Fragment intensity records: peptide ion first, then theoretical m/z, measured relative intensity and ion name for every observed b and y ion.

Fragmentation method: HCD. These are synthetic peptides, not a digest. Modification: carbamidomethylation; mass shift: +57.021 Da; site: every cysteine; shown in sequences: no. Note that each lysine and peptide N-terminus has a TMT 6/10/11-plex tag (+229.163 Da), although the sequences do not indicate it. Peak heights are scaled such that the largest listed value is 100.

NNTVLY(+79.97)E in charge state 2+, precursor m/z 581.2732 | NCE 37
148.06 = 24 y1
344.21 = 6 b1
391.09 = 25 y2
458.26 = 15 b2
504.17 = 12 y3
559.30 = 71 b3
658.37 = 100 b4
771.46 = 68 b5

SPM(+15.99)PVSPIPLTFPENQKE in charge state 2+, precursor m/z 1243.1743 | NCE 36
317.20 = 38 b1
414.26 = 2 b2
505.32 = 16 y2
561.29 = 20 b3
633.38 = 12 y3
658.34 = 2 b4
716.39 = 8 y10++
747.42 = 20 y4
757.41 = 14 b5
821.46 = 1 y12++
844.44 = 16 b6
864.97 = 2 y13++
876.46 = 3 y5
941.50 = 2 b7
963.03 = 4 y15++
973.52 = 100 y6
1054.58 = 13 b8
1085.08 = 3 y17++
1120.58 = 29 y7
1169.65 = 2 b17++
1221.63 = 24 y8
1264.72 = 2 b10
1334.72 = 4 y9
1365.76 = 2 b11
1431.77 = 82 y10
1512.83 = 2 b12
1544.85 = 4 y11
1641.90 = 22 y12
1728.94 = 12 y13
1925.06 = 4 y15

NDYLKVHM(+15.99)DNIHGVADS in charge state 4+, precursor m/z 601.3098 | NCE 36
106.05 = 22 y1
221.08 = 20 y2
292.11 = 4 y3
344.21 = 4 b1
443.60 = 15 b7+++
459.24 = 36 b2
492.61 = 9 b8+++
530.95 = 12 b9+++
546.83 = 100 b5++
568.96 = 71 b10+++
596.36 = 85 b6++
606.66 = 59 b11+++
622.30 = 21 b3
652.35 = 12 b12+++
664.89 = 26 b7++
671.35 = 34 b13+++
698.35 = 3 y7
704.38 = 7 b14+++
728.05 = 4 b15+++
735.39 = 6 b4
766.40 = 7 b16+++
795.92 = 6 b9++
812.39 = 3 y8
852.94 = 22 b10++
909.48 = 19 b11++
927.42 = 4 y9
1074.45 = 3 y10
1191.71 = 2 b6

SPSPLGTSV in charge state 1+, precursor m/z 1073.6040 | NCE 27
317.20 = 45 b1
363.19 = 1 y4
414.26 = 1 b2
501.29 = 68 b3
573.32 = 50 y6
660.36 = 4 y7
711.42 = 50 b5
757.41 = 100 y8
768.45 = 25 b6
869.49 = 40 b7
956.53 = 25 b8

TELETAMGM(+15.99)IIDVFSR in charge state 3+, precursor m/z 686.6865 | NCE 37
175.12 = 27 y1
262.15 = 16 y2
409.22 = 24 y3
460.26 = 28 b2
508.29 = 56 y4
573.34 = 47 b3
623.31 = 77 y5
702.39 = 52 b4
736.40 = 100 y6
803.43 = 62 b5
849.48 = 53 y7
874.47 = 83 b6
1005.51 = 25 b7
1053.54 = 15 y9
1062.53 = 45 b8
1209.57 = 16 b9

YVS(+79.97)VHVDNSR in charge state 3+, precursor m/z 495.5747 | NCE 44
175.12 = 62 y1
262.15 = 15 y2
364.18 = 16 y6++
376.19 = 100 y3
393.23 = 79 b1
448.22 = 1 b5++
491.22 = 80 y4
492.30 = 31 b2
497.75 = 2 b6++
590.29 = 97 y5
727.35 = 19 y6
895.43 = 3 b5
994.50 = 4 b6

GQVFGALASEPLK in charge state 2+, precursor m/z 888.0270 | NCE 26
287.19 = 5 b1
376.28 = 52 y1
415.25 = 19 b2
514.32 = 33 b3
586.41 = 100 y3
661.39 = 28 b4
715.46 = 15 y4
718.41 = 11 b5
789.45 = 22 b6
802.49 = 27 y5
873.52 = 30 y6
902.53 = 24 b7
973.57 = 23 b8
986.61 = 17 y7
1057.65 = 6 y8
1060.60 = 9 b9
1114.67 = 19 y9
1189.64 = 31 b10
1261.74 = 13 y10
1360.80 = 5 y11
1399.78 = 5 b12

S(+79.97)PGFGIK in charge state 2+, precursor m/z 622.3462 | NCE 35
376.28 = 42 y1
397.17 = 100 b1
424.27 = 4 y6++
489.36 = 10 y2
546.38 = 34 y3
551.24 = 4 b3
693.45 = 11 y4
698.31 = 5 b4
750.47 = 10 y5
755.33 = 3 b5
847.52 = 90 y6
868.42 = 4 b6

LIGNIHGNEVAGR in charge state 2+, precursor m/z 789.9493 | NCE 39
175.12 = 20 y1
232.14 = 8 y2
303.18 = 10 y3
343.25 = 100 b1
402.25 = 27 y4
420.21 = 4 y8++
439.28 = 13 b6++
456.34 = 31 b2
467.79 = 12 b7++
513.36 = 15 b3
524.81 = 22 b8++
531.29 = 7 y5
562.28 = 3 y11++
589.33 = 48 b9++
618.83 = 3 y12++
627.40 = 58 b4
638.86 = 16 b10++
645.33 = 6 y6
674.38 = 5 b11++
702.35 = 30 y7
702.89 = 2 b12++
740.49 = 36 b5
839.41 = 37 y8
877.55 = 13 b6
934.57 = 2 b7
952.50 = 12 y9
1066.54 = 9 y10
1123.56 = 46 y11
1177.65 = 5 b9
1236.64 = 44 y12
1276.72 = 3 b10
1347.76 = 2 b11